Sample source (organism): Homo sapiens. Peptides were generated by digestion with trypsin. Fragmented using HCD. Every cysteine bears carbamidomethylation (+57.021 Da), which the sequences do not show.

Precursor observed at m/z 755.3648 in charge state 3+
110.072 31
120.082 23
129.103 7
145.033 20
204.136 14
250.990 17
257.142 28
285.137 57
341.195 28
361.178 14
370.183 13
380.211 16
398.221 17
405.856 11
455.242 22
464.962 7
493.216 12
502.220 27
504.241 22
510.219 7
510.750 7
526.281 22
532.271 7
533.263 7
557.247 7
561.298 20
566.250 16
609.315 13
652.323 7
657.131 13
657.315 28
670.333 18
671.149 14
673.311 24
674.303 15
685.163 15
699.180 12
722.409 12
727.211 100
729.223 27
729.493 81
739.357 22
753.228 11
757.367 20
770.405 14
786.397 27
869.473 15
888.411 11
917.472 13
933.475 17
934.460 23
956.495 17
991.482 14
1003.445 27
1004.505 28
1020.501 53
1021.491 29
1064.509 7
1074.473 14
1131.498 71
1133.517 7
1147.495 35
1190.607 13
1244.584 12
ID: HFIGNTSMDAGLSFIM(+15.99)ANHGK
Probability: 99%
Could also be: none found
Formula: C98H150N28O30S2
Intensity explained: 56%
Cleavages seen: 16 of 20
Protein's organism: Homo sapiens
Stretches of unproven order: H1-F2, N5-T6, A17-N18, G20-K21
Matched peaks: 1131.498 [b11], 285.137 [b2], 1020.501 [y9], 110.072 [imm. H], 257.142 [a2], 657.315 [b13-H2O 2+], 341.195 [y3], 1003.445 [b9], 502.220 [b9 2+], 786.397 [y7], 673.311 [y6], 120.082 [imm. F], 455.242 [b4], 739.357 [b7-H2O], 526.281 [y5], 757.367 [b7], 670.333 [b6], 956.495 [y9-CH4SO], 398.221 [b3], 933.475 [y8], 380.211 [b3-H2O], 566.250 [b11 2+], 869.473 [y8-CH4SO], 1074.473 [b10], 204.136 [y2], 370.183 [b7-H2O 2+], 1190.607 [y11], 609.315 [y6-CH4SO], 1244.584 [b12], 493.216 [b9-H2O 2+], 888.411 [b8], 652.323 [b6-H2O], 510.750 [y9 2+], 129.103 [y1-H2O], 557.247 [b11-H2O 2+]